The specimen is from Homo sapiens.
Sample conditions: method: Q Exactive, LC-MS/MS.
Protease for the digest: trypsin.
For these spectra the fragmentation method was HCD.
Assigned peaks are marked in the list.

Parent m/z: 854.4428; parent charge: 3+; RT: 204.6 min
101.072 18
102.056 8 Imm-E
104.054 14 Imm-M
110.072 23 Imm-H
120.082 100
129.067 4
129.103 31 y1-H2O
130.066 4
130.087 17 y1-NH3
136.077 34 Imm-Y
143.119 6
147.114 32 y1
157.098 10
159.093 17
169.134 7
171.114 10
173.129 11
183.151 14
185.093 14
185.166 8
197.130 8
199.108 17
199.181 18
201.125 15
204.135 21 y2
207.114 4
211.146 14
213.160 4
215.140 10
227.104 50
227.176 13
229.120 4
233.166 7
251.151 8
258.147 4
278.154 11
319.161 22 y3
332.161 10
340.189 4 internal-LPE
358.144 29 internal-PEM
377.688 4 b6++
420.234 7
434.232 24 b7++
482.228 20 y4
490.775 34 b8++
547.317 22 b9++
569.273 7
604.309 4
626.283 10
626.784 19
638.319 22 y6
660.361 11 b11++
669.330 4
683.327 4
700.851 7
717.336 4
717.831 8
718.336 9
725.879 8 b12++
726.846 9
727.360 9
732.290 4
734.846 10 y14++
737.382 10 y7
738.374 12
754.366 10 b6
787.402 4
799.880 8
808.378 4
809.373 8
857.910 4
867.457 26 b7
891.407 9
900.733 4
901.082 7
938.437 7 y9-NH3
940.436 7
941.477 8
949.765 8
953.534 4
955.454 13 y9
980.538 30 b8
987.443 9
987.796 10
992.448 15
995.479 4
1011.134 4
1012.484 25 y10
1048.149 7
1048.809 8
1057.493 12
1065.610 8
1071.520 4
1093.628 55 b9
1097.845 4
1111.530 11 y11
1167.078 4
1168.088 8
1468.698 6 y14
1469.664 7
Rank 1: THLRDMIILPEMVGSMVGVYN[+0.9840]GK (98%)
Calculated mass: 2560.2852 Da
Intensity explained: 45%
Cleavages seen: 14 of 22
Protein: Small ribosomal subunit protein uS19 (RPS15, P62841)
Protein positions: 78-100
Taxon: Homo sapiens
Measured neutral mass: 2560.307 Da